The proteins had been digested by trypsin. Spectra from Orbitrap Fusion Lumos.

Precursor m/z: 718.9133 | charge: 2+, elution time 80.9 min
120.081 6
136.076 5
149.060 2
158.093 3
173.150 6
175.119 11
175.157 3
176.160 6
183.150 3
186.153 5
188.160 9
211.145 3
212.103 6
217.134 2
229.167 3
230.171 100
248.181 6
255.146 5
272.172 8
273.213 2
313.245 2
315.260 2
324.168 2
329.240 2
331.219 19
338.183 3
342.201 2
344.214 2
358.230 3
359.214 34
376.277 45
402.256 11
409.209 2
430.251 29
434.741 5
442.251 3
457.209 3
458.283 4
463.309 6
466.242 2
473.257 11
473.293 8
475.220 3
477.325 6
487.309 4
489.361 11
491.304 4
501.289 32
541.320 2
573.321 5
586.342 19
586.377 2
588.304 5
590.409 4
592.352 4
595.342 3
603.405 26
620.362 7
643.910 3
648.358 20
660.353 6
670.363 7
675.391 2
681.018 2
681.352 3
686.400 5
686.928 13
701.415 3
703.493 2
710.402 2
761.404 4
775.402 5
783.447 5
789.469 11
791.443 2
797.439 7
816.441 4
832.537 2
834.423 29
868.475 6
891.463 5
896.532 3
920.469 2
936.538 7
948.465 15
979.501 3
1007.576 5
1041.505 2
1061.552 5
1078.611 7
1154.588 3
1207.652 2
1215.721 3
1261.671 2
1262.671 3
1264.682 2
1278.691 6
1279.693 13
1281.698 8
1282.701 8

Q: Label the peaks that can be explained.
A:
376.277	y1 +K(tmt)
489.361	y2 +L
603.405	y3 +N
789.469	y5 +AD
936.538	y6 +F
1007.576	y7 +A
1078.611	y8 +A
359.214	b1 +(tmt)-E
430.251	b2 +A
501.289	b3 +A
648.358	b4 +F
834.423	b6 +AD
948.465	b7 +N
1061.552	b8 +L
586.377	y3-NH3
331.219	a1
402.256	a2
473.293	a3
620.362	a4
920.469	a7
710.402	parent-NH3 2+
120.081	imm(F)
230.171	whole tag

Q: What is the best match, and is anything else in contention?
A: (tmt)-EAAFADNLK(tmt) (prob. 99%)
Looks chimeric with: (tmt)-SGQASPSRPESPRPPFDL (3+, m/z 718.71): b4 573.321, y5 588.304, b5 660.353, y10 1154.588